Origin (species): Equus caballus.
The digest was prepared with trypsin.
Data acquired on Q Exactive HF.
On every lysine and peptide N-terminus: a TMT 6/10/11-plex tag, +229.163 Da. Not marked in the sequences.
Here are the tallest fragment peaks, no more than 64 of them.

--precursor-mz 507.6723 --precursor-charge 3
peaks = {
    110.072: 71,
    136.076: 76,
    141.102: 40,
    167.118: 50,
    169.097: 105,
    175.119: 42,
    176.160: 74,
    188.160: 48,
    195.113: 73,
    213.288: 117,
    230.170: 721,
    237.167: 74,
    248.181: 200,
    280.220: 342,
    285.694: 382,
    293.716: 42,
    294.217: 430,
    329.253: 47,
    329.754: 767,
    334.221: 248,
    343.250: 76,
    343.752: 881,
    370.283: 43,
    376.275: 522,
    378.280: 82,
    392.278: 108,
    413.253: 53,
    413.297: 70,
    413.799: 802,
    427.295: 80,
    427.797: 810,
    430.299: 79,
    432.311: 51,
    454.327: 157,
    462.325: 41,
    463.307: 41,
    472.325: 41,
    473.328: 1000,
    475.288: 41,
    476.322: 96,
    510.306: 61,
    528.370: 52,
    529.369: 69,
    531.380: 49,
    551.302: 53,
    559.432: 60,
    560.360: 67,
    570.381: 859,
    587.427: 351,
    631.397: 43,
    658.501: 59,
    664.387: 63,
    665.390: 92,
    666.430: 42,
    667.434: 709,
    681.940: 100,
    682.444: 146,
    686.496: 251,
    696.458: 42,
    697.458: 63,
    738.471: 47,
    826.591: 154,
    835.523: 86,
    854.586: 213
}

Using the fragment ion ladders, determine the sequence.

Converting the precursor at m/z 507.6723 (3+) to neutral mass gives 1519.995 Da.

Start at 19.018 (water plus a proton) and follow the y series from the C-terminus:
y1 376.275: +357.257 = K(+229.16)
y2 473.328: +97.053 = P
y3 570.381: +97.053 = P
y4 667.434: +97.053 = P
y5 738.471: +71.037 = A
y6 835.523: +97.052 = P
Interval from the last y ion to the full peptide (MH+): 685.48 = a gap that could be K(+229.16) + V, after taking off the terminal +229.16

b ions: N-terminus first, starting mass one proton (1.007):
b1 587.427: +586.420 = K(+229.16) with the terminal +229.16
b2 686.496: +99.069 = V
b4 854.586: +168.090 = a gap that could be A + P

The peptide KVPAPPPK is the match, with a theoretical mass of 1520.006 Da.

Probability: 99%
Peak assignments:
141.102 int PA-CO
167.118 int PP-CO
169.097 int PA
195.113 int PP
230.170 tag ion
237.167 y2++
285.694 y3++
294.217 b1++
334.221 y4++
343.752 b2++
376.275 y1
392.278 b3++
427.797 b4++
473.328 y2
476.322 b5++
559.432 a1
570.381 y3
587.427 b1
658.501 a2
667.434 y4
686.496 b2
738.471 y5
826.591 a4
835.523 y6
854.586 b4